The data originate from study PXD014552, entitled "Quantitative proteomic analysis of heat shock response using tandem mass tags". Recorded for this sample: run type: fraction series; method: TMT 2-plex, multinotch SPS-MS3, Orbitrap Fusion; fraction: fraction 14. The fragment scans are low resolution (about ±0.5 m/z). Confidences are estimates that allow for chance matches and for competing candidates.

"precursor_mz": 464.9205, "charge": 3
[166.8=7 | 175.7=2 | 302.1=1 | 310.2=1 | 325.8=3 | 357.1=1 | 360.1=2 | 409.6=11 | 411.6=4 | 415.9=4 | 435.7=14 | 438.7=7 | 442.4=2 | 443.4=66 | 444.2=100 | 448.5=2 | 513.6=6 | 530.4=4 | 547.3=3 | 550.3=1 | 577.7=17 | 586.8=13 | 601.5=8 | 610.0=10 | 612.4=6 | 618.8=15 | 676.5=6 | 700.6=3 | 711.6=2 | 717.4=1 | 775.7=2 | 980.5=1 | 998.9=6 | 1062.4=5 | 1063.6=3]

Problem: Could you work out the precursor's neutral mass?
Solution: 1391.740 Da, which is the difference m/z − 1.00728 multiplied by 3.

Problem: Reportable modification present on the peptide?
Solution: Yes, this peptide has a TMT 6/10/11-plex tag on the N-terminus and oxidation on M2.

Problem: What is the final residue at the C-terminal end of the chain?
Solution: Arginine [R].

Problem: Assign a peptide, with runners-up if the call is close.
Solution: [TMT6plex]-AM[Oxidation]EVVASERR
Confidence in the match: 0.99

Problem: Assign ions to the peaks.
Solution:
- y3-NH3, 443.4
- y4-NH3, 530.4
- b9++, 610.0
- b4, 676.5

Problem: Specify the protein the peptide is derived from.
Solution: Sphingolipid long chain base-responsive protein LSP1 (LSP1, Q12230), residues 71 to 80.

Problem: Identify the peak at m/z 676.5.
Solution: The m/z 676.5 peak is b4, meaning the first 4 residues (AMEV), charge 1+.

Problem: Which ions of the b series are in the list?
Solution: b4 and b9.